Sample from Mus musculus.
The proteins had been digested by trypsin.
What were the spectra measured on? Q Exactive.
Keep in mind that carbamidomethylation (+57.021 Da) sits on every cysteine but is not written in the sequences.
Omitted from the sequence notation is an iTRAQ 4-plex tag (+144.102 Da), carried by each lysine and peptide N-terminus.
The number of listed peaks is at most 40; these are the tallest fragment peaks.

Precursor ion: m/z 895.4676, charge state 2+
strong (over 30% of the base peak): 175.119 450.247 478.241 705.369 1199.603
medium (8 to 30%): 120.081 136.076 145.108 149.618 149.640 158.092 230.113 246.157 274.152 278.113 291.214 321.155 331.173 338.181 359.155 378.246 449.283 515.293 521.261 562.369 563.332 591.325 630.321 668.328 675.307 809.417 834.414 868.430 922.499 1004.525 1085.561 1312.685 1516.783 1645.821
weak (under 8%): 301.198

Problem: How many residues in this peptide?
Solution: 13 residues long.

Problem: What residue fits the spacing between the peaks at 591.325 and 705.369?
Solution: That is a gap of 114.044, so it matches asparagine (N) (residue mass 114.043).

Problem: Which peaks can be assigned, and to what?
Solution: 175.119 y1 +R; 338.181 y2 +Y; 809.417 y6; 922.499 y7 +L; 1085.561 y8 +Y; 1199.603 y9 +N; 1312.685 y10 +I; 1516.783 y12 +GF; 274.152 b1 +E; 331.173 b2 +G; 478.241 b3 +F; 591.325 b4 +I; 705.369 b5 +N; 868.430 b6 +Y; 158.092 y1-NH3; 321.155 y2-NH3; 246.157 a1; 450.247 a3; 563.332 a4; 230.113 int(TQ); 278.113 int(NY); 359.155 int(TQE); 120.081 imm(F); 136.076 imm(Y); 145.108 cleaved tag

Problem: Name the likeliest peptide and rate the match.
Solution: EGFINYLTQELYR
Est. probability: 0.99

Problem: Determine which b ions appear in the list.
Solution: b1, b2, b3, b4, b5 and b6.